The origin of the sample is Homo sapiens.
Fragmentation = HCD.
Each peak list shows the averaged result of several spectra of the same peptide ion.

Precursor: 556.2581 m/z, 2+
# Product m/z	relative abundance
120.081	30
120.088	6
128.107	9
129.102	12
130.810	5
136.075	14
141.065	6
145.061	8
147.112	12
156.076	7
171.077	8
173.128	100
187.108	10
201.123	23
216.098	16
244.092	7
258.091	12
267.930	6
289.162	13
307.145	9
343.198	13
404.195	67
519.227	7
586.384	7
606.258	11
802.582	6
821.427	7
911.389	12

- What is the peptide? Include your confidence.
  SIGTFSDPC(cam)K (0.99)

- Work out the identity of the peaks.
  120.081 → imm(F)
129.102 → y1-H2O
147.112 → y1
173.128 → a2
201.123 → b2
258.091 → internal-PC(cam)
307.145 → y2
404.195 → y3
519.227 → y4
606.258 → y5
911.389 → y8

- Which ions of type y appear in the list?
  y1, y2, y3, y4, y5 and y8.

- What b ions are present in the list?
  b2.